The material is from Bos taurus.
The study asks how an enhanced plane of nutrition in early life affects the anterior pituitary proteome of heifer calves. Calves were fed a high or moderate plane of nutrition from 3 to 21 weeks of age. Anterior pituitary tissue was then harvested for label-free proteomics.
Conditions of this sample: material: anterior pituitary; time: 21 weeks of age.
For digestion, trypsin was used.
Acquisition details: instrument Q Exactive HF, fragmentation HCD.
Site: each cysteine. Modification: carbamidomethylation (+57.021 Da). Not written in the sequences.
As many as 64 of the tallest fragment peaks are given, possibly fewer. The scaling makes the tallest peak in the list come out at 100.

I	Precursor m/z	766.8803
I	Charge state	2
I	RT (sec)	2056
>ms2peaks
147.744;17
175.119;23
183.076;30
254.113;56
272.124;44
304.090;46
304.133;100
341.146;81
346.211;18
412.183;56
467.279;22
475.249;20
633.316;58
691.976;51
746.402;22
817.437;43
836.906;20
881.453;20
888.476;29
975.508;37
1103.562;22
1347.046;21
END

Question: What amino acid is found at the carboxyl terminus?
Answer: K (lysine).

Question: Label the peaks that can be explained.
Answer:
y3: 346.211
y4: 475.249
y6: 633.316
y7: 746.402
y8: 817.437
y9: 888.476
y10: 975.508
y11: 1103.562
b3: 272.124
b2-H2O: 183.076
b3-H2O: 254.113
b4-H2O: 341.146
b5-H2O: 412.183

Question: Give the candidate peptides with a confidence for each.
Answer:
- (ac)-ASASAQSAALSAEQAK [99%]

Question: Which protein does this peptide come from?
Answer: Protein C10 (Q32KM2), residues 2 to 17; it is shared, with other genes numbering 1.

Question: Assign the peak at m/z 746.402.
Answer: The ion y7 gives the peak at m/z 746.402; it corresponds to the last 7 residues (LSAEQAK), charge 1+.